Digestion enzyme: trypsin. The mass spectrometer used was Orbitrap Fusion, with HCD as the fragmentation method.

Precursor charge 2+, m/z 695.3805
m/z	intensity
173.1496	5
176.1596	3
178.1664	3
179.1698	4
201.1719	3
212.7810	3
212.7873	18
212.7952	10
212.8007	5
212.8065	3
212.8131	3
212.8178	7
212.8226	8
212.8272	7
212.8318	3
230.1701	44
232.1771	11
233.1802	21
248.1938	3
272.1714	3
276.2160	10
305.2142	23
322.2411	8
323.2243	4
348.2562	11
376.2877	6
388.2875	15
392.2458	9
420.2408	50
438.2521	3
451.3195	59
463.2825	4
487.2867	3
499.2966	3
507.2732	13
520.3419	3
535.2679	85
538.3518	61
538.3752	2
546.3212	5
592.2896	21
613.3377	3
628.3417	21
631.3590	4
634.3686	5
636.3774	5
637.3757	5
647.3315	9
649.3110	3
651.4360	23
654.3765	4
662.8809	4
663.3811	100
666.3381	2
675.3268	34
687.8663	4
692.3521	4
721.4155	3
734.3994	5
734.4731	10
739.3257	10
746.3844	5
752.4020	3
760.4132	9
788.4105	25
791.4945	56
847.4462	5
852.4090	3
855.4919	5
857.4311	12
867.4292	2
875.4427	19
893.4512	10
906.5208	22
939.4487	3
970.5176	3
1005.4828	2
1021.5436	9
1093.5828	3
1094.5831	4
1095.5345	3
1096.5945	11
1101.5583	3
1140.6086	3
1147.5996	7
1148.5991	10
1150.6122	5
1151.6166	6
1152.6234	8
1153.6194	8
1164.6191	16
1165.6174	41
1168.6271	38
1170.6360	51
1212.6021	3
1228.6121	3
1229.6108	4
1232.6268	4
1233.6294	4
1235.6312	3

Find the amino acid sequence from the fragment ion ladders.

The neutral mass is 1388.746 Da for the 2+ precursor at m/z 695.3805.

For the y series, read from the C-terminus and start from water plus a proton (19.018):
y1 451.3195: +432.3017 = K(+304.21)
y2 538.3518: +87.0323 = S
y3 651.4360: +113.0842 = L/I
y5 855.4919: +204.0559 = a gap that fits G + M(+15.99) (order open)
y6 970.5176: +115.0257 = D
What remains between the final y ion and the whole peptide (MH+)? 419.24 = D with the terminal +304.21

b series, read from the N-terminus, starting from a proton (1.007):
b1 420.2408: +419.2335 = D with the terminal +304.21
b2 535.2679: +115.0271 = D
b3 592.2896: +57.0217 = G
b4 739.3257: +147.0361 = M(+15.99)
b5 852.4090: +113.0833 = L/I
b6 939.4487: +87.0397 = S
How far from the last b ion to MH+ minus water? 432.29 = K(+304.21)

The peptide matched here is [TMTpro]-DDGM[Oxidation]LSK[TMTpro]; its mass is calculated as 1388.747 Da. The mass differences alone cannot distinguish L from I.

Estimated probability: 98%
Fragment annotation:
305.21: tag ion
392.25: a1
420.24: b1
451.32: y1
507.27: a2
520.34: y2-H2O
535.27: b2
538.35: y2
592.29: b3
651.44: y3
663.38: p-CH4SO++
675.33: b4-CH4SO
734.47: y4-CH4SO
739.33: b4
788.41: b5-CH4SO
791.49: y5-CH4SO
852.41: b5
855.49: y5
875.44: b6-CH4SO
906.52: y6-CH4SO
939.45: b6
970.52: y6